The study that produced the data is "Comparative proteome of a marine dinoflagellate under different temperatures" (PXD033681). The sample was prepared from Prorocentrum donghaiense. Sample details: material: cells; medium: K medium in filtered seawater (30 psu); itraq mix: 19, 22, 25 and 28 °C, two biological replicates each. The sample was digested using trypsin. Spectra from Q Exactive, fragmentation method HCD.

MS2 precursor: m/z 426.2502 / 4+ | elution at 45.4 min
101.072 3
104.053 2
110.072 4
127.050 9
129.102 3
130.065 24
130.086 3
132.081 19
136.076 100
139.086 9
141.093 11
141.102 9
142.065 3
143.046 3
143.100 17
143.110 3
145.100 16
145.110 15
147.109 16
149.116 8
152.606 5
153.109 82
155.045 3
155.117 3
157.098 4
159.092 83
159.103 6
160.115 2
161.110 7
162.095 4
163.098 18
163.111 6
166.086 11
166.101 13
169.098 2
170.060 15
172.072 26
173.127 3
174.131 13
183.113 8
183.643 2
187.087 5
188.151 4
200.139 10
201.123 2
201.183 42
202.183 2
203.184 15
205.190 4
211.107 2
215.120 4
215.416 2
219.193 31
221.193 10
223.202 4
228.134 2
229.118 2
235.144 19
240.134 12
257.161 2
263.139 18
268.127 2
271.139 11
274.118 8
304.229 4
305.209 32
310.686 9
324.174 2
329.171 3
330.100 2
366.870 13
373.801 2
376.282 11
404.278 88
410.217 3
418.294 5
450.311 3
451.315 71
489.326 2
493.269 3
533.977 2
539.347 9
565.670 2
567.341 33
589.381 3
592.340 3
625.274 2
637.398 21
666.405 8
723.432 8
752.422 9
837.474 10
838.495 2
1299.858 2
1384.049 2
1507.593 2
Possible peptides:
  (itraq8)-VYVGNLDWK(itraq8) 0.50
  (itraq8)-VYVGNIDWK(itraq8) 0.50
Mass alone cannot separate the I and L versions.
Fragment assignments (best match):
- imm(Y), 136.076
- imm(W), 159.092
- internal VGN, 271.139
- intact tag, 305.209
- y2-NH3 2+, 310.686
- a1, 376.282
- b1, 404.278
- y1, 451.315
- a2, 539.347
- b2, 567.341
- y2, 637.398
- b3, 666.405
- b4, 723.432
- y3, 752.422
- b5, 837.474